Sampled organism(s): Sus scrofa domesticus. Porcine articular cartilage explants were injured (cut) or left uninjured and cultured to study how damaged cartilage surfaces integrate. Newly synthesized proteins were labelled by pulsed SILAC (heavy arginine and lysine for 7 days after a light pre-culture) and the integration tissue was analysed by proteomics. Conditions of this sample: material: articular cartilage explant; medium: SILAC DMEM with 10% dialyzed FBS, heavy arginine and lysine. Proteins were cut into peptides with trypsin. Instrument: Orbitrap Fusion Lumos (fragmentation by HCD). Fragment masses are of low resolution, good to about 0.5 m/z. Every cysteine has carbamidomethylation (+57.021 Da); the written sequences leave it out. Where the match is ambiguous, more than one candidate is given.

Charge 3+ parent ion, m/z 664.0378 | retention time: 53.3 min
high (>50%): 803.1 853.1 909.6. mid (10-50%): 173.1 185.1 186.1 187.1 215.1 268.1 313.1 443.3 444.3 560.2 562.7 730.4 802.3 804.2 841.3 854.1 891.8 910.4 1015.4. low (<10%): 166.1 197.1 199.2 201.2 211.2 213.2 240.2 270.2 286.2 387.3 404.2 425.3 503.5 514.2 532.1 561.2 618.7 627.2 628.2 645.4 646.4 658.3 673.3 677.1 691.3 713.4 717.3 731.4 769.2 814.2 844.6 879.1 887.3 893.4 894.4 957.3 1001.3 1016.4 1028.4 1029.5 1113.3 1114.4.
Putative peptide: ATLTGLRPGTEYGIGVSAVK - 0.99
Modified residues: none | Precursor mass error: +1.0 ppm | Explained intensity: 39% | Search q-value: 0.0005 | Observed mass: 1989.092 Da | Residues whose order the peaks leave open: A1-T2, G5-L6, R7-G9, T10-E11, G15-V16, S17-K20
Fragment ions: 853.1 y(17)²⁺; 909.6 y(18)²⁺; 802.3 y(16)²⁺; 268.1 b(3)-H2O; 173.1 b(2); 562.7 y(11)²⁺; 730.4 y(8); 560.2 y(6); 893.4 y(9); 717.3 y(14)²⁺; 404.2 y(4); 731.4 y(8)+i; 894.4 y(9)+i; 286.2 b(3); 673.3 y(7)